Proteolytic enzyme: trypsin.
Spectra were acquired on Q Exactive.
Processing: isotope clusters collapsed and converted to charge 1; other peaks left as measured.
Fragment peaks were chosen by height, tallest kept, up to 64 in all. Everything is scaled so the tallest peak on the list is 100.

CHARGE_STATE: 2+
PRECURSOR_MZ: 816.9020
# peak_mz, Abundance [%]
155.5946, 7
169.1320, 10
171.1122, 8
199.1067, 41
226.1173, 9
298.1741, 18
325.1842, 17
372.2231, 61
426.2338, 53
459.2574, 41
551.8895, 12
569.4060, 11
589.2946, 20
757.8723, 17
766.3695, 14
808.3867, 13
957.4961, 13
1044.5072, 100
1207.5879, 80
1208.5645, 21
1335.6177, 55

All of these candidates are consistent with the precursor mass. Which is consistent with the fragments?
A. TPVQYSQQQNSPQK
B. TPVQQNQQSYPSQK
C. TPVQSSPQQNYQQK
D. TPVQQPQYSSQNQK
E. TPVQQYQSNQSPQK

The peptide is TPVQYSQQQNSPQK (A). Matched b and y ions: 10 for A, 7 for B, 7 for C, 6 for D and 8 for E.

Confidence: 0.99
Fragment annotation: y3 372.22, y4 459.26, y9 1044.51, y10 1207.59, y11 1335.62, y13^2 766.37, b2 199.11, b3 298.17, b4 426.23, b5 589.29, y13-17^2 757.87, a2 171.11, precursor-17^2 808.39, int(PQ) 226.12, int(PVQ) 325.18